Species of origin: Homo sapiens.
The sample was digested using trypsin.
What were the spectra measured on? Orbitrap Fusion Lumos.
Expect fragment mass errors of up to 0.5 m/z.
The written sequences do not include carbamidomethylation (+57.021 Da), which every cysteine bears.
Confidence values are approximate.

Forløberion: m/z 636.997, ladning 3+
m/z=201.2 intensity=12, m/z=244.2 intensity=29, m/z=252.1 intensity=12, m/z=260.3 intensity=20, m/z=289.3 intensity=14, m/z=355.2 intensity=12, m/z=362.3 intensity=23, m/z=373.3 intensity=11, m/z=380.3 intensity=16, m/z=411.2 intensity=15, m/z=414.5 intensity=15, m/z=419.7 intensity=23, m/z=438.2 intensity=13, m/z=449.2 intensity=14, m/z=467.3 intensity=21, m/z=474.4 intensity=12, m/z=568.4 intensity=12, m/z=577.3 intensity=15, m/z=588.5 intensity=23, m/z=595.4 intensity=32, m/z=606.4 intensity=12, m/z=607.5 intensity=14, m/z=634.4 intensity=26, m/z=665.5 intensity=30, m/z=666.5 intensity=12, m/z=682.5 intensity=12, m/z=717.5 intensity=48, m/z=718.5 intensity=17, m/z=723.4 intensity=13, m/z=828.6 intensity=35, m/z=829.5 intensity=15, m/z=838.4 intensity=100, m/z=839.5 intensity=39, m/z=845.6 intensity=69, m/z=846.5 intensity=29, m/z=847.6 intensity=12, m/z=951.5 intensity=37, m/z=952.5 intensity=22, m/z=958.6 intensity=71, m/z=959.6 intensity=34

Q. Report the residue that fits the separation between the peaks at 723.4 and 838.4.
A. It works out to 115.0, which fits aspartate (D) (residue mass 115.0).

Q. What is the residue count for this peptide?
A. 16 residues long.

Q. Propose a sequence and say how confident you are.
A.
1. HNQSQQDILQENTILK - 99%

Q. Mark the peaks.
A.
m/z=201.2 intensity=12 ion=unknown, m/z=244.2 intensity=29 ion=unknown, m/z=252.1 intensity=12 ion=b2+, m/z=260.3 intensity=20 ion=y2+, m/z=289.3 intensity=14 ion=unknown, m/z=355.2 intensity=12 ion=unknown, m/z=362.3 intensity=23 ion=b3-H2O+ or b6++, m/z=373.3 intensity=11 ion=y3+, m/z=380.3 intensity=16 ion=b3+, m/z=411.2 intensity=15 ion=unknown, m/z=414.5 intensity=15 ion=unknown, m/z=419.7 intensity=23 ion=b7++, m/z=438.2 intensity=13 ion=unknown, m/z=449.2 intensity=14 ion=b4-H2O+, m/z=467.3 intensity=21 ion=b4+, m/z=474.4 intensity=12 ion=y4+, m/z=568.4 intensity=12 ion=unknown, m/z=577.3 intensity=15 ion=b5-H2O+, m/z=588.5 intensity=23 ion=y5+, m/z=595.4 intensity=32 ion=b5+, m/z=606.4 intensity=12 ion=unknown, m/z=607.5 intensity=14 ion=unknown, m/z=634.4 intensity=26 ion=unknown, m/z=665.5 intensity=30 ion=unknown, m/z=666.5 intensity=12 ion=unknown, m/z=682.5 intensity=12 ion=unknown, m/z=717.5 intensity=48 ion=y6+, m/z=718.5 intensity=17 ion=unknown, m/z=723.4 intensity=13 ion=b6+, m/z=828.6 intensity=35 ion=y7-NH3+, m/z=829.5 intensity=15 ion=unknown, m/z=838.4 intensity=100 ion=b7+, m/z=839.5 intensity=39 ion=b7+ isotope, m/z=845.6 intensity=69 ion=y7+, m/z=846.5 intensity=29 ion=y7+ isotope, m/z=847.6 intensity=12 ion=unknown, m/z=951.5 intensity=37 ion=b8+, m/z=952.5 intensity=22 ion=b8+ isotope, m/z=958.6 intensity=71 ion=y8+, m/z=959.6 intensity=34 ion=y8+ isotope

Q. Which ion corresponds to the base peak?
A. Ion b7+ is the peak at m/z 838.4: the first 7 residues (HNQSQQD), charge 1+.

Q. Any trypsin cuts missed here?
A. Missed sites: 0.

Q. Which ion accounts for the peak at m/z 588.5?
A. m/z 588.5 is due to y5+, that is, the last 5 residues (NTILK), charge 1+.